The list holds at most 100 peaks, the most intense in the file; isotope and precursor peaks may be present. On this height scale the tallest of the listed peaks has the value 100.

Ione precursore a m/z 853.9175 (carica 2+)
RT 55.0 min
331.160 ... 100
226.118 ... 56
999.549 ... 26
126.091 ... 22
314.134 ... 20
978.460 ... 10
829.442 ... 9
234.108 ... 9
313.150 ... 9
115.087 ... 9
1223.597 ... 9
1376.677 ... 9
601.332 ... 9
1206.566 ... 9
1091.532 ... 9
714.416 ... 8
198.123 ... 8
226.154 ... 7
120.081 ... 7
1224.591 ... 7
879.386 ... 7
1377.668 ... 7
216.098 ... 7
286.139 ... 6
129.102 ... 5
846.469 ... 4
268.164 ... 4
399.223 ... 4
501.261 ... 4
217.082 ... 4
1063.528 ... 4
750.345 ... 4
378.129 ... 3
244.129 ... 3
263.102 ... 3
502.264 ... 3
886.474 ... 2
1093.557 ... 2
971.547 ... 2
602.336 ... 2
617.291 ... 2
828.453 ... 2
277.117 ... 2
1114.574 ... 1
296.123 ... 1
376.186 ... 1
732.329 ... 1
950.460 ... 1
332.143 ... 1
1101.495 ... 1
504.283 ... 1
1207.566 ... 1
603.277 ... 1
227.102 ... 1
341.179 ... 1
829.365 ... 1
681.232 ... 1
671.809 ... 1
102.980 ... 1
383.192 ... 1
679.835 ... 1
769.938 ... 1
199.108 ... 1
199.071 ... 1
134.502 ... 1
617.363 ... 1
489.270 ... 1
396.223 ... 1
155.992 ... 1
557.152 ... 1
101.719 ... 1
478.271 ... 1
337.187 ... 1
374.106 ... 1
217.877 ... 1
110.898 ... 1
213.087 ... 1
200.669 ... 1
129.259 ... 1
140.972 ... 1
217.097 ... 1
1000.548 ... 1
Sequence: FDDPKFEVIDK[+42.0106]PQS [secure]
Precursor error: +0.3 ppm | Matched intensity: 75% | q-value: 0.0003
Fragment matches:
120.081 → imm F
126.091 → imm K(ac)-NH3
198.123 → int. PQ-CO
213.087 → int. DP
216.098 → y2-H2O
217.082 → y2-NH3
226.118 → int. PQ
226.154 → int. PK
234.108 → y2
263.102 → b2
268.164 → int. K[+42.0106]P
277.117 → int. FE
286.139 → int. DK[+42.0106]
313.150 → y3-H2O
314.134 → y3-NH3
331.160 → y3
341.179 → int. DPK
376.186 → int. FEV
378.129 → b3
383.192 → int. DK[+42.0106]P
396.223 → int. K[+42.0106]PQ
399.223 → int. IDK[+42.0106]
489.270 → int. FEVI
501.261 → y4
502.264 → int. PKFE
504.283 → int. KFEV
601.332 → int. PKFEV
602.336 → int. PKFEV+i
603.277 → b5
679.835 → b11-H2O^2
714.416 → int. PKFEVI
732.329 → b6-H2O
750.345 → b6
879.386 → b7
950.460 → a8
978.460 → b8
1091.532 → b9
1206.566 → b10
1207.566 → b10+i
1376.677 → b11

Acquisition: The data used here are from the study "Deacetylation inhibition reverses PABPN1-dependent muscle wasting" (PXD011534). The sample analysed here came from Mus musculus. The sample: genotype: PABPN1 knockdown (shRNA); extract: acetyl-lysine peptide enrichment. Digested with trypsin. Run on Q Exactive.